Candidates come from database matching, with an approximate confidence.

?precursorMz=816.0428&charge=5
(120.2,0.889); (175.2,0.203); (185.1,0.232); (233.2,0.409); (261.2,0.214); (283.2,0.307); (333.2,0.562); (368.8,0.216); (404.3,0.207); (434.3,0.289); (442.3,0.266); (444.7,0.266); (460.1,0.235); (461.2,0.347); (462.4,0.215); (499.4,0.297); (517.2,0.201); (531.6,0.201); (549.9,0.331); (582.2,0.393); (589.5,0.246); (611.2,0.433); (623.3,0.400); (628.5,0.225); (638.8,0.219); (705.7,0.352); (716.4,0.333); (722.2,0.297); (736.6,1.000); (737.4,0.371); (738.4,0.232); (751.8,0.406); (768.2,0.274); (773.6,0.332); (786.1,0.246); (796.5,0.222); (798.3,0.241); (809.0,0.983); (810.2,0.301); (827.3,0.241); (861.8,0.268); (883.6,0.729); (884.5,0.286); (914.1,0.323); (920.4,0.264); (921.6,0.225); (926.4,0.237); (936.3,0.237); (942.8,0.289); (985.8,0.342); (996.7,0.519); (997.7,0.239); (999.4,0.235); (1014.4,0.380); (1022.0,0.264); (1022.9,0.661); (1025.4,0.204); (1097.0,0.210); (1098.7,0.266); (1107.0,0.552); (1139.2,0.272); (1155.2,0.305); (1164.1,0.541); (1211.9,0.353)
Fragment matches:
m/z 175.2: y1
m/z 333.2: y3
m/z 461.2: y4
m/z 589.5: y5
m/z 736.6: y6
m/z 368.8: y6²⁺
m/z 883.6: y7
m/z 442.3: y7²⁺
m/z 996.7: y8
m/z 1155.2: y21²⁺
m/z 261.2: b2
m/z 1098.7: b10
m/z 549.9: b10²⁺
m/z 809.0: b22³⁺
m/z 861.8: b24³⁺
m/z 233.2: a2
m/z 827.3: y15²⁺ or b15-H2O²⁺
m/z 120.2: imm(F)
m/z 884.5: y7 13C
m/z 997.7: y8 13C
Top candidate: FLTGERPEPAFLIAKPFQPANVSAVISQALFFQQSAR
Conf.: 90%
Mods: none
Elemental formula: C190H291N49O51
Calculated monoisotopic mass: 4075.1684 Da
Mass error: +2.3 ppm
Backbone bonds with an ion: 12 of 36
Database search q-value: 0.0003
Protein match: Regulatory protein PhyR (phyR, A0A1S1P885)
Protein positions: 224-260
Precursor neutral mass: 4075.178 Da
Order not shown by the fragments: F1-L2, T3-A10, F11-P16, F17-V22, S23-A24, V25-A29, S35-A36

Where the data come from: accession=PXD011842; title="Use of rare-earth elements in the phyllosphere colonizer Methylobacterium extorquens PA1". The origin of the sample is Methylorubrum extorquens PA1. Sample conditions: strain: PA1; material: bacterial cells. The protease here was trypsin. The spectra come from Orbitrap Fusion, and fragmentation was by HCD. Fragment tolerance: 0.5 m/z.